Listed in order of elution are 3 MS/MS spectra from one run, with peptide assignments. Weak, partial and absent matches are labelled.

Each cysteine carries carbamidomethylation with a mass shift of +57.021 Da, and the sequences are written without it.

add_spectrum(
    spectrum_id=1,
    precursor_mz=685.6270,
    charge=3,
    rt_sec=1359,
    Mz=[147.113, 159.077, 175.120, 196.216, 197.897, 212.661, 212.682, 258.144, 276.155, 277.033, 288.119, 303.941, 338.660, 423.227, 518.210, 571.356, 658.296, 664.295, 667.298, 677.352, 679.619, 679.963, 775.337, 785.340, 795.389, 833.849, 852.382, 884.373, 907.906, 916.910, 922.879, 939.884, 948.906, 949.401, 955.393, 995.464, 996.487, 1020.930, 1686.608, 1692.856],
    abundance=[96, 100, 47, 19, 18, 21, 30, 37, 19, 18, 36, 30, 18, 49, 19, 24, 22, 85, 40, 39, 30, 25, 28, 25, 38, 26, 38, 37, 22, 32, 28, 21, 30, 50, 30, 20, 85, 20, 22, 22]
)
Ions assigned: 147.113 y1+; 159.077 b2+; 258.144 y2-H2O+; 276.155 y2+; 288.119 b3+; 423.227 y3+; 518.210 b5+; 664.295 precursor-CH4SO+++; 667.298 y5+; 679.619 precursor-H2O+++; 679.963 precursor-NH3+++; 795.389 y6+; 833.849 y13++; 852.382 y14-CH4SO++; 884.373 y14++; 939.884 y15-H2O++; 948.906 y15++; 949.401 y15++ 13C
Best match: SAETEKEM[Oxidation]ANMKEDFEK plus a sodium ion in place of a proton (+21.982 Da), site not determined (60%); else SAETEKEMANM[Oxidation]KEDFEK and a sodium ion in place of a proton (+21.982 Da), position not fixed by the fragments (30%)
Too few site-determining ions to place the modification firmly.
Organism: Mus musculus

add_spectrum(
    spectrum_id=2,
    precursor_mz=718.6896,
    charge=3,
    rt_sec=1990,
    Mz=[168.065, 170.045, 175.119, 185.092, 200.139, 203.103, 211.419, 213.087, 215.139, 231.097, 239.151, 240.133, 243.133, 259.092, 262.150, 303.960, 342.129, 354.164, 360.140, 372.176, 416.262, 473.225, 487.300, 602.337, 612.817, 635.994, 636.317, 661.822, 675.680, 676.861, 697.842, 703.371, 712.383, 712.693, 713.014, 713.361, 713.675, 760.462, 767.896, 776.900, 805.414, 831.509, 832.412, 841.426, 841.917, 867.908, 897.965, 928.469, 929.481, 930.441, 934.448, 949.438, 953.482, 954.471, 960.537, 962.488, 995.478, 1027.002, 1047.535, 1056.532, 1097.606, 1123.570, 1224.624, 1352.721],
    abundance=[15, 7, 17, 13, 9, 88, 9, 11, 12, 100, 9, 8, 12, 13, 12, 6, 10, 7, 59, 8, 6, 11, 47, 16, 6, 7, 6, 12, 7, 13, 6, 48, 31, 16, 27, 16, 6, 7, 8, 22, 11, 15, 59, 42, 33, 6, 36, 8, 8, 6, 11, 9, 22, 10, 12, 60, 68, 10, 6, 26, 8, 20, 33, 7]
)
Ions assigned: 175.119 y1+; 203.103 a2+; 213.087 b2-H2O+; 215.139 EL-CO internal; 231.097 b2+; 243.133 EL internal; 342.129 b3-H2O+; 354.164 ELE-H2O internal; 360.140 b3+; 372.176 ELE internal; 473.225 b4+; 675.680 y17+++; 712.693 precursor-H2O+++; 713.014 precursor-NH3+++; 767.896 y13-H2O++; 776.900 y13++; 832.412 y14-H2O++; 841.426 y14++; 897.965 y15++; 953.482 y16-H2O++; 962.488 y16++
Best match: ETELELREQLDM[Oxidation]AGARVR plus a sodium ion in place of a proton (+21.982 Da), site not determined (40%); else anything else (60%)

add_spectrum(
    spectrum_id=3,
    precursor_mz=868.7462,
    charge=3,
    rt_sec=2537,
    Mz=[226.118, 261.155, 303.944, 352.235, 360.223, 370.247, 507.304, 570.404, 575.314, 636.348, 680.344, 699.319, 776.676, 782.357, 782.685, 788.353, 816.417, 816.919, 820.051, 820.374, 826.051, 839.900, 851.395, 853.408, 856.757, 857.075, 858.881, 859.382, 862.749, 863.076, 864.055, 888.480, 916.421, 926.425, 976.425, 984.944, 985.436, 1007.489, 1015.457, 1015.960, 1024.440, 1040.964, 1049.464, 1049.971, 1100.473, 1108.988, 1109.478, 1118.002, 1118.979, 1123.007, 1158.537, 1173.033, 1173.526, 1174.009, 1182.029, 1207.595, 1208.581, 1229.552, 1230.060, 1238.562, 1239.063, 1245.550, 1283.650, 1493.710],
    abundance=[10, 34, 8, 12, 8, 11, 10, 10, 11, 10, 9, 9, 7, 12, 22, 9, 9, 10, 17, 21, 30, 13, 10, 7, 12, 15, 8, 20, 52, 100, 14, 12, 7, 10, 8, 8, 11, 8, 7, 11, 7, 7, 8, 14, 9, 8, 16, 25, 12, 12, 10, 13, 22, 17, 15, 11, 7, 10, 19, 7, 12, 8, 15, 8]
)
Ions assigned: 261.155 y2+; 352.235 b3-H2O+; 360.223 y3+; 370.247 b3+; 507.304 b4+; 575.314 y5+; 636.348 b5+; 699.319 y12++; 788.353 y20+++; 826.051 y21+++; 839.900 b14++; 862.749 precursor-H2O+++; 863.076 precursor-NH3+++; 926.425 y8+; 976.425 y17-NH3++; 984.944 y17++; 1015.457 b17++; 1015.960 b17++ 13C; 1040.964 y18-NH3++; 1049.464 y18++; 1049.971 b18-H2O++; 1108.988 y19-H2O++; 1109.478 y19-NH3++; 1118.002 y19++; 1123.007 b19++; 1173.033 y20-H2O++; 1173.526 y20-H2O++ 13C; 1182.029 y20++; 1207.595 b10+; 1229.552 b21++; 1230.060 y21-NH3++; 1238.562 y21++; 1239.063 y21++ 13C
Best match: KIQHELEEAEERADIAESQVNK with a calcium ion in place of two protons (+37.947 Da) (unlocalised) (45%); else KLQHELEEAEERADIAESQVNK with a calcium ion in place of two protons (+37.947 Da); the site is not settled (45%)
I/L variants: identical fragment masses.

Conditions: The sample is from Mus musculus. Proteolysis was carried out with trypsin. The mass spectrometer used was Q Exactive HF, with HCD as the fragmentation method.